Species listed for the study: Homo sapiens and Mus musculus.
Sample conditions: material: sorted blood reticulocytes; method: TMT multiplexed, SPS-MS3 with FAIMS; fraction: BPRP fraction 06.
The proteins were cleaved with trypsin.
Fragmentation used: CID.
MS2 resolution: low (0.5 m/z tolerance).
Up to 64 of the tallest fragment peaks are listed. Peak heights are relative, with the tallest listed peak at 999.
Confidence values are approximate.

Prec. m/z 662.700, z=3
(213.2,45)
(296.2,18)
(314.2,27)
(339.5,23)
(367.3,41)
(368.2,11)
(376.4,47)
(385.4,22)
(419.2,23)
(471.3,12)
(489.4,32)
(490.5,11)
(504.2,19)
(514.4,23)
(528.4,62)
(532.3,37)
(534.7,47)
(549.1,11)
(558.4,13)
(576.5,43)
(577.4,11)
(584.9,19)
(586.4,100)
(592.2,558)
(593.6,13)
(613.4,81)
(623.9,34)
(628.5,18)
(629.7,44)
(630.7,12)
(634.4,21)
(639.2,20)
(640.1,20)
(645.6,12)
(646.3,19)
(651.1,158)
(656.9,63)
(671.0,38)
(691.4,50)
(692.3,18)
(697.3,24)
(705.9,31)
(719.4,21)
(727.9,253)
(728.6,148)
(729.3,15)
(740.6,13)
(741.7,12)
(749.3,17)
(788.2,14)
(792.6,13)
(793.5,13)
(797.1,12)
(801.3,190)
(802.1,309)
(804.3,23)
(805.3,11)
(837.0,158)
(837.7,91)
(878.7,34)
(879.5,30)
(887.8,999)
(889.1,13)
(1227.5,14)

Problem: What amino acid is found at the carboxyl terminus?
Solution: K (lysine).

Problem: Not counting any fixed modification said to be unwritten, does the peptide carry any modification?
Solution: Yes, the peptide bears a TMT 6/10/11-plex tag on K16.

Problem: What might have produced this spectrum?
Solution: VITAFNDGLNHLDSLK(+229.16)
Conf.: 99%

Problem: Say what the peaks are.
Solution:
* 213.2 = b2
* 314.2 = b3
* 367.3 = b4-18
* 368.2 = b4-18 isotope
* 376.4 = y1
* 385.4 = b4
* 489.4 = y2
* 490.5 = y2 isotope
* 528.4 = y7(2+)
* 532.3 = b5
* 534.7 = y12(3+)
* 576.5 = y3
* 577.4 = y3 isotope
* 586.4 = y14-18(3+) or y14-17(3+)
* 592.2 = b11(2+) or y14(3+)
* 613.4 = y9(2+)
* 629.7 = y15(3+)
* 656.9 = precursor-18(3+)
* 671.0 = y10(2+)
* 691.4 = y4
* 692.3 = y4 isotope
* 705.9 = b13(2+)
* 727.9 = y11(2+)
* 801.3 = y12(2+)
* 837.0 = y13(2+)
* 887.8 = y14(2+)

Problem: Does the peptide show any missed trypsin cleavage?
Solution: No missed sites.